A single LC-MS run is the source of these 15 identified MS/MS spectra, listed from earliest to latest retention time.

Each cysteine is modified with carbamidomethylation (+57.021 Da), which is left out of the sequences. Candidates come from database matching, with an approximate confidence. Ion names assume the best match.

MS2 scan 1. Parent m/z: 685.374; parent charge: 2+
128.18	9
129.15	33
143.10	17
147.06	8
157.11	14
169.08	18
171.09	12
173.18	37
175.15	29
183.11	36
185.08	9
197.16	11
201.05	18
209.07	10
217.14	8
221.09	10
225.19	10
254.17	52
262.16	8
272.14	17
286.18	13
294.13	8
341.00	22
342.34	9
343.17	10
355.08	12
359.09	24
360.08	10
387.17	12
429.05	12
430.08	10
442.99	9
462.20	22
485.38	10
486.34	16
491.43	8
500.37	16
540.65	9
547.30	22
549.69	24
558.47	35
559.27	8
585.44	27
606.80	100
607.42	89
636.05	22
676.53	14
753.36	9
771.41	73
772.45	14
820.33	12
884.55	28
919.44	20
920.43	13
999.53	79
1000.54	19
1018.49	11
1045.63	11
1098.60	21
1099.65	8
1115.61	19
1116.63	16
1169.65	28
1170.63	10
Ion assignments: 157.11: y1-H2O, 173.18: a2, 175.15: y1, 183.11: b2-H2O, 201.05: b2, 254.17: b3-H2O, 262.16: y2, 272.14: b3, 343.17: a4 or y6^2+, 442.99: y8^2+, 486.34: b5, 500.37: y9^2+, 547.30: y5, 585.44: y11^2+, 636.05: y12^2+, 676.53: p-H2O^2+, 753.36: y7-H2O, 771.41: y7, 772.45: y7 iso1, 884.55: y8, 999.53: y9, 1000.54: y9 iso1, 1098.60: y10, 1099.65: y10 iso1, 1169.65: y11, 1170.63: y11 iso1
Putative peptide: VTAVDISHTALSR
Assignment confidence: very strong
Not ruled out: -
Mods: none
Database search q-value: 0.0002
Source protein: Methyltransferase type 11 (MSMEI_4202, I7GD84)
Protein positions: 372-384

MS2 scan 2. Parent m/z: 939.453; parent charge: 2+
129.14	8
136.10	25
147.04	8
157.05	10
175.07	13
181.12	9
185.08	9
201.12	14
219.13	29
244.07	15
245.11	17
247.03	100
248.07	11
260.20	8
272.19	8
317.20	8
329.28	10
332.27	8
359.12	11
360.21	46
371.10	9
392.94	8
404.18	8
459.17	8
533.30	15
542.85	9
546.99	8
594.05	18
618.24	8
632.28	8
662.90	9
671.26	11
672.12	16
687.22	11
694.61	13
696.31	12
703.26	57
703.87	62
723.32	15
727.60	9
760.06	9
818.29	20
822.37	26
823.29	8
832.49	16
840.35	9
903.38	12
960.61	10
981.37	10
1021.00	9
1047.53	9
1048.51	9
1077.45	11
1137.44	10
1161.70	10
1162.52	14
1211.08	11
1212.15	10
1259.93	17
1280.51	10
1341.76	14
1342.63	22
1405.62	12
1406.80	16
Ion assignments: 129.14: y1-H2O, 147.04: y1, 219.13: a2, 247.03: b2, 260.20: y2, 317.20: y3, 332.27: a3, 360.21: b3, 404.18: y4, 533.30: y5, 632.28: y6, 703.26: y7, 760.06: y15^2+, 832.49: y8, 903.38: y9, 960.61: y10, 1047.53: y11, 1161.70: y12, 1405.62: y14
Putative peptide: DMILPM[Oxidation]NSGAEAVESGIK
Assignment confidence: very strong
Not ruled out: -
Mods: oxidation on M6
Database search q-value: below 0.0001

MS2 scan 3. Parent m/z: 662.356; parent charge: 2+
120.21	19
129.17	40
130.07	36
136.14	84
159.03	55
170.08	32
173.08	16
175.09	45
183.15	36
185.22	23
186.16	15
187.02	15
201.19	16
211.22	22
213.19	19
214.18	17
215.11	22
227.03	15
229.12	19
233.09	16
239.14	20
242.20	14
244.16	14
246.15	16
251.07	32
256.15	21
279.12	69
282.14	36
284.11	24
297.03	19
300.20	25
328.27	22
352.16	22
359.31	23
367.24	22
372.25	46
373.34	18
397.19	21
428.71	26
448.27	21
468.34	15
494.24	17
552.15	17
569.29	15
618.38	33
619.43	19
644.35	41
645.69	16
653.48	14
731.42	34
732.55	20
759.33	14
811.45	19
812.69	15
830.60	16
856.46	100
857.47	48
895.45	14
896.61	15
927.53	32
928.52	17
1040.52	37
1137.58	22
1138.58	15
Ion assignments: 175.09: y1, 256.15: a2, 284.11: b2, 359.31: y3, 397.19: b3, 428.71: y8^2+, 468.34: b4, 569.29: y11^2+, 644.35: y6, 653.48: p-H2O^2+, 759.33: y7, 856.46: y8, 857.47: y8 iso1, 927.53: y9, 928.52: y9 iso1, 1040.52: y10, 1137.58: y11, 1138.58: y11 iso1
Putative peptide: WPLAPDAVDALR
Assignment confidence: very strong
Not ruled out: -
Mods: none
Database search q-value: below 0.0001

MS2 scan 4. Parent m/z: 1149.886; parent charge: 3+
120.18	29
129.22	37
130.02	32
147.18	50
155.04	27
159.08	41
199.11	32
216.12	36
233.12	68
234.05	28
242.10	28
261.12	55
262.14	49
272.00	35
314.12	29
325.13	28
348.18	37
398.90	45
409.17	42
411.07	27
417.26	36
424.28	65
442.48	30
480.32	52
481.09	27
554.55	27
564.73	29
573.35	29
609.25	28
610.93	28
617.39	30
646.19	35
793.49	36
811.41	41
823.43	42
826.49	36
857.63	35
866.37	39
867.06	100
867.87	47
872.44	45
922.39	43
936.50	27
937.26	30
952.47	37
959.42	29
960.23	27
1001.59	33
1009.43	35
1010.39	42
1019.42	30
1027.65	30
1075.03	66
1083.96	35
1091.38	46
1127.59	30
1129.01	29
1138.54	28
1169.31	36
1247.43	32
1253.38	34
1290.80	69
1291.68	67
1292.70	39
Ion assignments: 120.18: imm(F), 147.18: y1, 233.12: a2, 261.12: b2, 262.14: y2, 348.18: b3, 409.17: y3, 480.32: y4, 573.35: b5-NH3, 609.25: y5, 823.43: y7, 866.37: y16^2+ or b7-H2O, 952.47: y8, 959.42: y18^2+, 1009.43: y19^2+ or b9-NH3, 1247.43: y23^2+, 1290.80: y11, 1291.68: y11 iso1
Putative peptide: FLSQNM[Oxidation]M[Oxidation]AAEQFTGQPGSTVPLKETIEAFDK
Assignment confidence: strong
Not ruled out: -
Mods: oxidation on M6 and oxidation on M7
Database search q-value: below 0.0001
Source protein: ATP synthase subunit beta (atpD, A0R200)
Protein positions: 411-441

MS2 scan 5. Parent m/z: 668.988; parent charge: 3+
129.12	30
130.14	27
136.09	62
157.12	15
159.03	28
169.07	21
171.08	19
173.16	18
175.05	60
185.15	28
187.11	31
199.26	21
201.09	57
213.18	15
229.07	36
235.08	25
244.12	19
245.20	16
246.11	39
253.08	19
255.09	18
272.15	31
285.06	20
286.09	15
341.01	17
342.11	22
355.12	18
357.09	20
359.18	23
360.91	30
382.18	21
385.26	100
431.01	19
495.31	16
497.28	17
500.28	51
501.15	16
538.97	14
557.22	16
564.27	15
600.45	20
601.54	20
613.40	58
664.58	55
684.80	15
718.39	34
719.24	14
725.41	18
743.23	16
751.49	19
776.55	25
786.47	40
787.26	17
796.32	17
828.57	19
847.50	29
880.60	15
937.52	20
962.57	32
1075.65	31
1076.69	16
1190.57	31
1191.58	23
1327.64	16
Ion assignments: 136.09: imm(Y), 157.12: y1-H2O, 175.05: y1, 229.07: b2-NH3, 246.11: b2, 272.15: y2, 385.26: y3, 500.28: y4, 501.15: y4 iso1, 613.40: y5, 664.58: y11^2+, 776.55: y6, 786.47: y13^2+, 847.50: y7, 880.60: y15^2+, 937.52: y16^2+, 962.57: y8, 1075.65: y9, 1076.69: y9 iso1, 1190.57: y10, 1191.58: y10 iso1, 1327.64: y11
Putative peptide: MNSTPFHDLDAYLDLPR
Assignment confidence: very strong
Not ruled out: -
Mods: none
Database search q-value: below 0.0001
Source protein: Peptidase S9, prolyl oligopeptidase (MSMEG_4633, A0R158)
Protein positions: 1-17

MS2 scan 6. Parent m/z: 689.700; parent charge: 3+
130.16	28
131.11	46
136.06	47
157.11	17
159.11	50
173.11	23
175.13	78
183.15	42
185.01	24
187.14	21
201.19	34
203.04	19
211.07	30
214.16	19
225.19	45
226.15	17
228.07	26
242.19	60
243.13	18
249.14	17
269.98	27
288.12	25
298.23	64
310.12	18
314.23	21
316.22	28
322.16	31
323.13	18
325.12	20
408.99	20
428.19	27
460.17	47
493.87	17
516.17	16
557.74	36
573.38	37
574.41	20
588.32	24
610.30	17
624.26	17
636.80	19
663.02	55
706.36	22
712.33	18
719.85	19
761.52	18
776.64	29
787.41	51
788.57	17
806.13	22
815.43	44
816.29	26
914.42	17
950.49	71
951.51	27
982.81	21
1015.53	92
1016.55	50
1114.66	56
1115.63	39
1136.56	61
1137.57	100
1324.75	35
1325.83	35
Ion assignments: 157.11: y1-H2O, 175.13: y1, 185.01: b2-H2O, 203.04: b2, 288.12: a3, 316.22: b3, 322.16: y2, 516.17: b5, 557.74: y9^2+, 588.32: y4, 663.02: y11^2+, 719.85: y12^2+, 776.64: y13^2+, 815.43: y6, 816.29: y6 iso1, 914.42: y7, 1015.53: y8, 1016.55: y8 iso1, 1114.66: y9, 1115.63: y9 iso1, 1324.75: y11, 1325.83: y11 iso1
Putative peptide: DSIAEINPLVTVNLHEFR
Assignment confidence: very strong
Not ruled out: -
Mods: none
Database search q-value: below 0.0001

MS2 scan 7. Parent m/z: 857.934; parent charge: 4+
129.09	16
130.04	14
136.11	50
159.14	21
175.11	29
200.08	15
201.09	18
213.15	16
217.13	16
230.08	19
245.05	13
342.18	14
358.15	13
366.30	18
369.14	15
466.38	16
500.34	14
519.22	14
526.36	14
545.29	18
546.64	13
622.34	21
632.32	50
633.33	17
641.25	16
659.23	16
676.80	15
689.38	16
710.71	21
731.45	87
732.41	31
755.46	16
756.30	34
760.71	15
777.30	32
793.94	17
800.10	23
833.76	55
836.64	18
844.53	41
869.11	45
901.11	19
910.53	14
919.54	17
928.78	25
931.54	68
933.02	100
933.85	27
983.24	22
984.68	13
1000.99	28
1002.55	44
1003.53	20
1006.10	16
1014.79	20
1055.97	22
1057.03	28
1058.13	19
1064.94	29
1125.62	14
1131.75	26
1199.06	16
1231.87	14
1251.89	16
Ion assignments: 136.11: imm(Y), 175.11: y1, 366.30: y6^2+, 466.38: y8^2+, 545.29: y4, 632.32: y5, 633.33: y5 iso1, 731.45: y6, 732.41: y6 iso1, 844.53: y7, 931.54: y8, 1002.55: y9, 1003.53: y9 iso1, 1125.62: y20^2+
Putative peptide: GLPPFLADDPGVDSGHM[Oxidation]IAQYTQASIVSELKR
Assignment confidence: strong
Not ruled out: -
Mods: oxidation on M17
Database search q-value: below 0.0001
Source protein: Histidine ammonia-lyase (hutH, A0QRN7)
Protein positions: 371-402

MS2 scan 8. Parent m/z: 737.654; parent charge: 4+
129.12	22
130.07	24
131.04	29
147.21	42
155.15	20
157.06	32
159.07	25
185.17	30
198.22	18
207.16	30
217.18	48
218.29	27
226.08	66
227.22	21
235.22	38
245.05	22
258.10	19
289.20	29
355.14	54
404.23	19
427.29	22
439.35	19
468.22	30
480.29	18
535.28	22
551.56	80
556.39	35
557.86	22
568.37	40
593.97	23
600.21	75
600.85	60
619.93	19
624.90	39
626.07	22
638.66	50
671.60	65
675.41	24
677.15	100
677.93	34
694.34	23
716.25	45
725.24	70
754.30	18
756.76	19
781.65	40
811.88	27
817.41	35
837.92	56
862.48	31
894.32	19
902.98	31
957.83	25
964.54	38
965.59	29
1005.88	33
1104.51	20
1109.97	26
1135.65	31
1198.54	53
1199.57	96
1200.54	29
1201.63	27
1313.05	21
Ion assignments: 131.04: a2, 157.06: y1-H2O, 159.07: b2, 226.08: y3^2+, 600.21: b7-H2O or y9^2+, 716.25: y5, 817.41: y6, 964.54: y7, 965.59: y7 iso1, 1198.54: y9
Putative peptide: TGPFGGTIAHGLLTLSLLPHFTHQLYR
Assignment confidence: strong
Not ruled out: -
Mods: none
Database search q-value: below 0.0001
Source protein: MaoC-like dehydratase (MSMEI_2149, I7G7I0)
Protein positions: 53-79

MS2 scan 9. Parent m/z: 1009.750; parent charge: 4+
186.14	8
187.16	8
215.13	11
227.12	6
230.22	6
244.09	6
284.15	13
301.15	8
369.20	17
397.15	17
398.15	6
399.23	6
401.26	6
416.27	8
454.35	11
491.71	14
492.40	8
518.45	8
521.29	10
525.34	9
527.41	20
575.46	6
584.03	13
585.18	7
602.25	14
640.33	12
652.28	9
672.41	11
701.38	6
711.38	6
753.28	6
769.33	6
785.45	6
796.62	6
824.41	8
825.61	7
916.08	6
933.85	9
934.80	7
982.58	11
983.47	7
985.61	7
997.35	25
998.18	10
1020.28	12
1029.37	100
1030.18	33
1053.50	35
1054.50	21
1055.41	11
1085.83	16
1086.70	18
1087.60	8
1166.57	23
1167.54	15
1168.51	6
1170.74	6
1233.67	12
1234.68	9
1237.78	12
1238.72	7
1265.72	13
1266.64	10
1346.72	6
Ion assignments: 186.14: a2, 301.15: y5^2+, 454.35: y4, 491.71: b9^2+, 521.29: b5, 527.41: b10^2+, 584.03: b11^2+, 652.28: b6, 672.41: y6, 785.45: y7, 916.08: y17^2+, 933.85: b18^2+, 982.58: b9, 983.47: b9 iso1, 985.61: y9, 1020.28: y19-H2O^2+, 1029.37: y19^2+, 1053.50: b10, 1054.50: b10 iso1, 1085.83: y20^2+, 1086.70: y10, 1087.60: y10 iso1, 1166.57: b11, 1167.54: b11 iso1, 1233.67: y11, 1234.68: y11 iso1, 1265.72: b12, 1266.64: b12 iso1, 1346.72: y12
Putative peptide: NVGHLMTNDAIVDADGNEIPEGIQDALFTSLIAM[Oxidation]HGLK
Assignment confidence: very strong
Not ruled out: -
Mods: oxidation on M34
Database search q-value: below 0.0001
Source protein: Malate synthase G (glcB, I7FMS9)
Protein positions: 343-380

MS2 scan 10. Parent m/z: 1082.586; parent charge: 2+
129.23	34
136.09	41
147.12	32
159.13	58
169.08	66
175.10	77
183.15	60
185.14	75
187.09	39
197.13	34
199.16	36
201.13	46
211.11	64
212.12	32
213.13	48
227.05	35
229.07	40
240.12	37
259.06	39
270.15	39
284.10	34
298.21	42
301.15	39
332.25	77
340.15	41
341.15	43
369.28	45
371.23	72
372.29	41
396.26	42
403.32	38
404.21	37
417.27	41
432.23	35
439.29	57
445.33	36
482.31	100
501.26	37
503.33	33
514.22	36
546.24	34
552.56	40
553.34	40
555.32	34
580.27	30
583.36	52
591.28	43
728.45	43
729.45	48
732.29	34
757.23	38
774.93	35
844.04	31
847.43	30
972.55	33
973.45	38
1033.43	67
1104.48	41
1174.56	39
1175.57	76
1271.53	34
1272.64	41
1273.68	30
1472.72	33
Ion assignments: 175.10: y1, 185.14: b2, 482.31: y4, 580.27: b7, 728.45: y6, 972.55: y8, 1271.53: y11
Putative peptide: IAAGGPILAEEAVEDVFPLPR
Assignment confidence: strong
Not ruled out: -
Mods: none
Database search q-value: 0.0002
Source protein: LexA repressor (lexA, A0QVY5)
Protein positions: 130-150

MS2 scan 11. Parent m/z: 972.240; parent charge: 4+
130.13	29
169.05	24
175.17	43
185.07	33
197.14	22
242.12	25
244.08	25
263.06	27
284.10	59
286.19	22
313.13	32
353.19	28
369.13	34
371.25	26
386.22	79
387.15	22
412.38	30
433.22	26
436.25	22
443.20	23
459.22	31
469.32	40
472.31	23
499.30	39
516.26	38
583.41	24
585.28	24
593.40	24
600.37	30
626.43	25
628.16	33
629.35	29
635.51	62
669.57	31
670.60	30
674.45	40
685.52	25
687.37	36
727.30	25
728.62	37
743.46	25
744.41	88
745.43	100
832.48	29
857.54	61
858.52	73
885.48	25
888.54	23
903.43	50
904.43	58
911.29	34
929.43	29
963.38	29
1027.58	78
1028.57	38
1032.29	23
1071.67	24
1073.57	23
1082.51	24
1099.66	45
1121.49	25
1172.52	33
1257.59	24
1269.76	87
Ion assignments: 175.17: y1, 386.22: y3, 387.15: y3 iso1, 469.32: b4, 499.30: y4, 583.41: y5-NH3, 600.37: y5, 687.37: y6, 727.30: b6-H2O or y7-NH3, 744.41: y7, 745.43: b6, 832.48: b7, 857.54: y8, 885.48: b8-H2O, 903.43: b8, 1027.58: y10, 1028.57: y10 iso1, 1071.67: b10, 1121.49: y22^2+
Putative peptide: LPEELYSAPADSTVATPVFDGAQEGELAGLLGSTLPNR
Assignment confidence: strong
Not ruled out: -
Mods: none
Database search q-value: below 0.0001
Source protein: DNA-directed RNA polymerase subunit beta (rpoB, P60281)
Protein positions: 950-987

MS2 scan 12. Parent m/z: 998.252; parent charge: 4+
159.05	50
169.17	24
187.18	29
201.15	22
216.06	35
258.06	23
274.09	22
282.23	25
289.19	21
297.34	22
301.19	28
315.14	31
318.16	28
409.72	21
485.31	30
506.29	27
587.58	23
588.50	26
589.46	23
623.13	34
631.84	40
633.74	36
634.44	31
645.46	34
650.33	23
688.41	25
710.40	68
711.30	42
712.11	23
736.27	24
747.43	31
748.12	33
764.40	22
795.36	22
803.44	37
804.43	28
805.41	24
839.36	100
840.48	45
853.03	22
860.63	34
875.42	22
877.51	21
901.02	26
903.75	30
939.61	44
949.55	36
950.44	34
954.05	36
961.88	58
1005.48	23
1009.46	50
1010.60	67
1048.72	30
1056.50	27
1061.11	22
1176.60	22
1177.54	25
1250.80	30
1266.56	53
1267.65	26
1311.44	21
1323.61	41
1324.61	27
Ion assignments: 159.05: imm(W), 187.18: a2, 258.06: y2-H2O, 289.19: b5^2+, 315.14: a3, 506.29: y4, 633.74: y11^2+, 645.46: b12^2+, 688.41: b6-H2O, 710.40: y6, 747.43: b14^2+, 839.36: y7, 840.48: y7 iso1, 860.63: b16^2+, 1009.46: y9, 1010.60: b19^2+, 1176.60: b11, 1266.56: y11, 1267.65: y11 iso1, 1323.61: y12, 1324.61: y12 iso1
Putative peptide: LTKPHEANLDGIFGLLSNVVWTNFGPCAVEGFETTR
Assignment confidence: strong
Not ruled out: -
Mods: only the fixed ones
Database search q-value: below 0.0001
Source protein: 2,3,4,5-tetrahydropyridine-2,6-dicarboxylate N-succinyltransferase (dapD, A0R2G5)
Protein positions: 93-128

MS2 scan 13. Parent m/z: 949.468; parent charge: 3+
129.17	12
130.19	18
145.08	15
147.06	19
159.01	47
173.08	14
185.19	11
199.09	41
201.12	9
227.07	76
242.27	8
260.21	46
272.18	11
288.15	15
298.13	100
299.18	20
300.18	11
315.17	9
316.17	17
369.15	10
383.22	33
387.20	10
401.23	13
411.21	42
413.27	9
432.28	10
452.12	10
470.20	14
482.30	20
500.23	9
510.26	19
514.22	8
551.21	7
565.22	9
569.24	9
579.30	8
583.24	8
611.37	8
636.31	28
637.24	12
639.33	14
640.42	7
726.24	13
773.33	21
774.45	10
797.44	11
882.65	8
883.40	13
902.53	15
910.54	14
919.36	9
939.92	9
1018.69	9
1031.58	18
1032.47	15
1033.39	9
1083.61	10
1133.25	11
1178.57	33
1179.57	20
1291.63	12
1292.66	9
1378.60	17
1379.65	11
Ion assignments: 129.17: y1-H2O, 145.08: a2, 147.06: y1, 159.01: imm(W), 173.08: b2, 260.21: y2, 387.20: y7^2+, 432.28: y4, 452.12: b5-H2O or y8^2+, 470.20: b5, 565.22: b6-H2O, 579.30: y5, 583.24: b6, 636.31: y6, 637.24: y6 iso1, 773.33: y7, 774.45: y7 iso1, 883.40: y15^2+, 902.53: y8, 939.92: y16^2+, 1018.69: y18^2+, 1031.58: y9, 1178.57: y10, 1179.57: y10 iso1, 1291.63: y11, 1292.66: y11 iso1, 1378.60: y12, 1379.65: y12 iso1
Putative peptide: ATPEALVESALWEASLFEEHGFGDIK
Assignment confidence: very strong
Not ruled out: -
Mods: none
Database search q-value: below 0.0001
Source protein: 4-hydroxy-3-methylbut-2-en-1-yl diphosphate synthase (flavodoxin) (ispG, I7G6W8)
Protein positions: 163-188

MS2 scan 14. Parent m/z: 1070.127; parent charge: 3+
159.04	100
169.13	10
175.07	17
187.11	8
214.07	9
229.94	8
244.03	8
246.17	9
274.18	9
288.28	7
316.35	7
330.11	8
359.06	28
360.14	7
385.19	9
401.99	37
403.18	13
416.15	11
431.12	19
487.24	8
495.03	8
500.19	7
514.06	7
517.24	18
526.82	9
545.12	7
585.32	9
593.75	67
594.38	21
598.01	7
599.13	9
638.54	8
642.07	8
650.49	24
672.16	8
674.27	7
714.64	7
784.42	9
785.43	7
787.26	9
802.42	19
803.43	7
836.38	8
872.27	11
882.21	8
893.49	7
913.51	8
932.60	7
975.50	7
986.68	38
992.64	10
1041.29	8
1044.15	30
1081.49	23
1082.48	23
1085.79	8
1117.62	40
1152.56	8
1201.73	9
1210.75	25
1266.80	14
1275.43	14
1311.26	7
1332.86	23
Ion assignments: 159.04: imm(W), 175.07: y1, 359.06: b3, 360.14: b3 iso1, 385.19: y3-NH3, 401.99: y7^2+ or y3, 500.19: y4-NH3, 517.24: y4, 545.12: b4, 593.75: y11^2+, 650.49: y12^2+, 784.42: y7-H2O, 802.42: y7, 803.43: y7 iso1, 836.38: y15^2+, 893.49: y16^2+, 975.50: b7, 986.68: y18^2+, 1044.15: y19^2+, 1117.62: y20^2+, 1201.73: y21-H2O^2+, 1210.75: y21^2+, 1275.43: y22^2+, 1332.86: y23^2+
Putative peptide: DGWWDEWFDGENGWEIPTADGLDDARR
Assignment confidence: very strong
Not ruled out: -
Mods: none
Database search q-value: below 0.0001
Source protein: glycogen phosphorylase (MSMEG_4915, A0R1Y2)
Protein positions: 631-657

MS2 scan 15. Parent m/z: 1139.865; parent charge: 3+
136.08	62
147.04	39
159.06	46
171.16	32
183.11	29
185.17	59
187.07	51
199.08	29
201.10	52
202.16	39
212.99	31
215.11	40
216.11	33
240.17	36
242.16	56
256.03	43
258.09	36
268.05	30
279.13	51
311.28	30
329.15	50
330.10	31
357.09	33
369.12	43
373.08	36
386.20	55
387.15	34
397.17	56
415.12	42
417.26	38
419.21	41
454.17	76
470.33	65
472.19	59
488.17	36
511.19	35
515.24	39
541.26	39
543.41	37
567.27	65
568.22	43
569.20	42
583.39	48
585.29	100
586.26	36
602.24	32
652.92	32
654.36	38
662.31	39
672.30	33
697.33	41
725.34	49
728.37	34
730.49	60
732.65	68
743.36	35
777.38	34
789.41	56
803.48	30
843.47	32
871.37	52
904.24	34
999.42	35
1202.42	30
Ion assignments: 136.08: imm(Y), 147.04: y2, 185.17: b2, 199.08: b4-H2O^2+, 258.09: a3, 397.17: b4-H2O, 415.12: b4, 472.19: b5, 585.29: b6, 586.26: b6 iso1, 672.30: b7, 743.36: b8, 871.37: b9, 904.24: b17^2+, 999.42: b10
Putative peptide: ALTEGLSAQQSDEEFNSTLDASIQSIYDASVAG
Assignment confidence: strong
Not ruled out: -
Mods: none
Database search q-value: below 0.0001
Source protein: Fructose-bisphosphate aldolase class 1 (MSMEG_3507, A0QY23)
Protein positions: 265-297

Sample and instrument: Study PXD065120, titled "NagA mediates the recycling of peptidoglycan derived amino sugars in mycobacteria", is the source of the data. Sample: Mycolicibacterium smegmatis. Cells grown in 7H9 to OD600 0.8, lysed by lysozyme, bead-beating and sonication; proteins run briefly on SDS-PAGE, in-gel trypsin digestion; nanoLC on Orbitrap Fusion, HCD, label-free. The sample: material: whole cells; medium: Middlebrook 7H9; time: mid-exponential phase (OD600 0.8); genotype: nagA deletion mutant. The enzyme used for digestion was trypsin. Run on Orbitrap Fusion. Fragment masses are of low resolution, good to about 0.5 m/z.